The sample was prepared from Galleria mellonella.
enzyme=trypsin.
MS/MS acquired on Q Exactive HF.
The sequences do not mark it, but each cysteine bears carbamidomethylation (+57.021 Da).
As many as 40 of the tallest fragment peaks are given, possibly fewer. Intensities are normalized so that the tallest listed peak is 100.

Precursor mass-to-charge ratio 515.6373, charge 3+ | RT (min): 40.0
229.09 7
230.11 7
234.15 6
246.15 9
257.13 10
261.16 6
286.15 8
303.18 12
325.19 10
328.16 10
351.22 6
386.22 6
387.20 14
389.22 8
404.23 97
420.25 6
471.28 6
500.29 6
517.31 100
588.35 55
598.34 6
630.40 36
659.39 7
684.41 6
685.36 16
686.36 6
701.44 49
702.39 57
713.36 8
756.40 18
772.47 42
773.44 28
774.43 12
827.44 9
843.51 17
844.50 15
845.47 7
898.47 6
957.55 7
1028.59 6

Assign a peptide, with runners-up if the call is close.
1) KQFLLAAANAITQR | very high

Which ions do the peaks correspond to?
230.11,int TQ
257.13,int AAN
261.16,int FL
286.15,y(2)-NH3
303.18,y(2)
328.16,int AAAN
351.22,b(6)^2
386.22,b(3)-H2O
387.20,b(3)-NH3
389.22,int QFL
404.23,b(3)
500.29,b(4)-NH3
517.31,b(4)
588.35,y(5)
630.40,b(5)
684.41,b(6)-NH3
685.36,y(6)-NH3
701.44,b(6)
702.39,y(6)
756.40,y(7)-NH3
772.47,b(7)
827.44,y(8)-NH3
843.51,b(8)
898.47,y(9)-NH3
957.55,b(9)
1028.59,b(10)

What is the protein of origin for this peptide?
Apolipophorin (Q68YP1), residues 1478 to 1491 (not unique: other genes encoding it, 1).

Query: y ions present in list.
y2, y5 and y6.